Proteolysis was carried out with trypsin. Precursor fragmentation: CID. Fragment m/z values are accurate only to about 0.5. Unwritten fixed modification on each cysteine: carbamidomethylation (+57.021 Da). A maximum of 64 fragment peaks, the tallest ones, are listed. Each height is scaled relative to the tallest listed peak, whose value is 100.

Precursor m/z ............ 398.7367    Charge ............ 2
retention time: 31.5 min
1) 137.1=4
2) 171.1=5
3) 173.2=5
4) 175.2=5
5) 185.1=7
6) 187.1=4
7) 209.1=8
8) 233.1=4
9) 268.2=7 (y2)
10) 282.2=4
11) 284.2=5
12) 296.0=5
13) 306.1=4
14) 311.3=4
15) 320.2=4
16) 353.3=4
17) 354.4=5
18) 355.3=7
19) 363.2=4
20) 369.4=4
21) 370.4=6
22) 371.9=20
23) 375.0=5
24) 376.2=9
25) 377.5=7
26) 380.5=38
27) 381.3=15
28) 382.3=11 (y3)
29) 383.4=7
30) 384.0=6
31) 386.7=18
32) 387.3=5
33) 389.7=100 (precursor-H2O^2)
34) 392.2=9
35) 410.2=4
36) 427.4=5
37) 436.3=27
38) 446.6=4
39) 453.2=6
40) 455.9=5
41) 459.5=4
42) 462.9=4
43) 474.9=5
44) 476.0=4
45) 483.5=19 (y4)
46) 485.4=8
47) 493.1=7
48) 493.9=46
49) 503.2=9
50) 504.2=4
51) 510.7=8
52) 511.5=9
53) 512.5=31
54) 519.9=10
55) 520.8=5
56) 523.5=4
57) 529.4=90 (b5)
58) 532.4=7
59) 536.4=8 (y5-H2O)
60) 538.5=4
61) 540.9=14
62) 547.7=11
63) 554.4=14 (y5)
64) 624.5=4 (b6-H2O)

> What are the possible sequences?
EIATNIK[Label:13C(6)15N(2)]
Confidence: probable

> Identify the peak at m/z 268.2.
Identity of m/z 268.2: y2 - the last 2 residues (IK), charge 1+.

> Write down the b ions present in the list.
b5.

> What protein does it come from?
DNA-directed RNA polymerase subunit beta' (rpoC, P0C1T4), residues 378 to 384 (not unique: other genes encoding it, 2).

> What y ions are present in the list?
y2, y3, y4 and y5.